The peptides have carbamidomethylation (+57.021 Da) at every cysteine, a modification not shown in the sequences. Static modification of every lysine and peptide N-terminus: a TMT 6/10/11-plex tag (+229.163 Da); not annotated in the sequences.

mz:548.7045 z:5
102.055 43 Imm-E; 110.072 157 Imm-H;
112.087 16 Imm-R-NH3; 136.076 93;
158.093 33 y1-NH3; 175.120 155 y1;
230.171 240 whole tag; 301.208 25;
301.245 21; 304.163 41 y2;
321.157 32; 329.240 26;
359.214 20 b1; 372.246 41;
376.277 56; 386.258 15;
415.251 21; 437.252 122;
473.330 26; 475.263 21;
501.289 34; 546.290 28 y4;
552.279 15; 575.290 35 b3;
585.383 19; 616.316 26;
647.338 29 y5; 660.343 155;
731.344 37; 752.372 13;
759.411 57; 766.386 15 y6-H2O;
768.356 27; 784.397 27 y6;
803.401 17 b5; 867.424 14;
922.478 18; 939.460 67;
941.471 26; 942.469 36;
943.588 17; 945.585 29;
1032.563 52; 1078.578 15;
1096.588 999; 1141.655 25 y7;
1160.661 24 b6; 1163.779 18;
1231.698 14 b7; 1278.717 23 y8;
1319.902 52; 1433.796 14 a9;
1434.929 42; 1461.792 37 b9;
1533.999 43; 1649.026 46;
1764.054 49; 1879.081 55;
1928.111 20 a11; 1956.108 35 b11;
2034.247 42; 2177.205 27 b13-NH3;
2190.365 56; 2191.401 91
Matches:
1. ESEIDKATEHKHTLEER [99%]
Calculated mass: 2738.4808 Da; Error: +2.0 ppm; Intensity explained: 29%; Backbone bonds with an ion: 12 of 16; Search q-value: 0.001; From protein: Oxysterol-binding protein-related protein 11 (OSBPL11, Q9BXB4); Neutral mass: 2738.486 Da; Order not fixed by the main ion series: S2-E3, I4-D5, T8-E9, L14-E15

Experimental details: The sample was prepared from Homo sapiens. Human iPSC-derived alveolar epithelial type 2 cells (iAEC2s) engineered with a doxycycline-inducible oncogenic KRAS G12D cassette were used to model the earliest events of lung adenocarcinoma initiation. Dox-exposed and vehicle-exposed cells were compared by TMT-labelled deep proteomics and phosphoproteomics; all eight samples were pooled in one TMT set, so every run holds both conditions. The sample: strain: iPSC line with NKX2-1 GFP and SFTPC tdTomato reporters; material: iPSC-derived alveolar epithelial type 2 cells; genotype: doxycycline-inducible KRAS G12D in AAVS1; extract: whole proteome; tmt mix: doxycycline vs vehicle. Digestion was done with trypsin. The experiment used Q Exactive HF-X as its mass spectrometer. Peaks come from MaxQuant's processed lists, in which most multiply charged fragments are given as 1+.